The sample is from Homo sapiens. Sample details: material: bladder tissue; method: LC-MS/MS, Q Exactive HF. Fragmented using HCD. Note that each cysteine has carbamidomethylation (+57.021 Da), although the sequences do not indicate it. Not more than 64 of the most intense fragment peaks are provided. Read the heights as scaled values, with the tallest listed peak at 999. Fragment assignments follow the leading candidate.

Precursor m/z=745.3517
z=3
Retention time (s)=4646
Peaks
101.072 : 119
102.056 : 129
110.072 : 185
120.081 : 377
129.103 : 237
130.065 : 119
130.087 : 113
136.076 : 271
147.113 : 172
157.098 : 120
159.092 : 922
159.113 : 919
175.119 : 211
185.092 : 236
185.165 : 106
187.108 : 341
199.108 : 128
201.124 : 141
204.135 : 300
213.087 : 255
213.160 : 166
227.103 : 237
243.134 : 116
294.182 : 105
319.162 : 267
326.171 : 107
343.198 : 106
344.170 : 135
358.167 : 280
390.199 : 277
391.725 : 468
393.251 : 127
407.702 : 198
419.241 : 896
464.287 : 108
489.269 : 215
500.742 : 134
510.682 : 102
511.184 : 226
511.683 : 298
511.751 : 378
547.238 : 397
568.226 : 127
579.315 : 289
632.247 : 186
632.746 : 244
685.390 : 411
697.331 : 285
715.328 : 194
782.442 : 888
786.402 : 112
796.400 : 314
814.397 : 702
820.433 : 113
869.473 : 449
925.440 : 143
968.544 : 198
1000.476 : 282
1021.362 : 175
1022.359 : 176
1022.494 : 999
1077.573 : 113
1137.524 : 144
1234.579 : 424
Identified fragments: 175.12: y1 | 419.24: y3 | 697.33: y5 | 796.40: y6 | 925.44: y7 | 1022.49: y8 | 511.75: y8++ | 1137.52: y9 | 1234.58: y10 | 547.24: b5 | 715.33: b7 | 358.17: b7++ | 814.40: b8 | 407.70: b8++ | 1000.48: b9 | 500.74: b9++ | 786.40: a8 | 185.09: int(PD-CO) | 199.11: int(PE-CO) | 213.09: int(PD) | 227.10: int(PE) | 326.17: int(PEV) | 102.06: immonium E | 110.07: immonium H | 120.08: immonium F | 136.08: immonium Y | 159.09: immonium W
Peptide matches:
* GTHHNPAVWPDPEVYDPFR (0.99)
Molecular formula: C103H140N28O29
Monoisotopic mass: 2233.0341 Da
Matched intensity: 50%
Backbone bonds with an ion: 11 of 18
Precursor neutral mass: 2233.033 Da
Residues the ladder does not order: G1-N5, P6-A7, Y15-D16, P17-F18